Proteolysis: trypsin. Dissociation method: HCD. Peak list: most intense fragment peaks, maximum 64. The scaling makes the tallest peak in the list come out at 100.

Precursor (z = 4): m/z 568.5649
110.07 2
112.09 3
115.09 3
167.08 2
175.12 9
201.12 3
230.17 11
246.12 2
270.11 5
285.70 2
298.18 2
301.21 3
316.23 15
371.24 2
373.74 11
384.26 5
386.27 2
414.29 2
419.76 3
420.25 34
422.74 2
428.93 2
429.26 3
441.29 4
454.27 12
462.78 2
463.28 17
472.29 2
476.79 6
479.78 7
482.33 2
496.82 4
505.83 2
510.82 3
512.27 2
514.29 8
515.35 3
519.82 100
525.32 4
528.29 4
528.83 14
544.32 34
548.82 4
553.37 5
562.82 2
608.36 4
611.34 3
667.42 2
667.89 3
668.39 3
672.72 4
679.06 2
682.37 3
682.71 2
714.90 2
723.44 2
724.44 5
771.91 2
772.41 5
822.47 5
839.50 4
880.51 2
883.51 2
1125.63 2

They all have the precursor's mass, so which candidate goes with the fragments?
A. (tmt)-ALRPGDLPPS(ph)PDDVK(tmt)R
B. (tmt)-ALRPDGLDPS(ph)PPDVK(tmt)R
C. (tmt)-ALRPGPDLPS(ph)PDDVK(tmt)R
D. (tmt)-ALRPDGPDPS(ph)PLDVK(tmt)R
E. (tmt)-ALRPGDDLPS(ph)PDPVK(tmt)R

A, i.e. (tmt)-ALRPGDLPPS(ph)PDDVK(tmt)R. The b and y ion matches total 11 for A, 9 for B, 8 for C, 8 for D and 7 for E.

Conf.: 0.99
Assignments: {"imm(R-NH3)": 112.09, "y1": 175.12, "whole tag": 230.17, "int PGD": 270.11, "b3++": 285.70, "b1": 301.21, "y3++": 316.23, "y4++": 373.74, "b2": 414.29, "b6++": 420.25, "y5-NH3++": 422.74, "b7++": 476.79, "y6++": 479.78, "y7-H3PO4++": 514.29, "y2-NH3": 515.35, "b8++": 525.32, "b3-NH3": 553.37, "y8-H3PO4++": 562.82, "b10-H3PO4++": 608.36, "y9-H3PO4++": 611.34, "y10-H3PO4++": 667.89, "y10-H3PO4++ 13C": 668.39, "b13-H3PO4++": 771.91, "b6-NH3": 822.47, "b6": 839.50}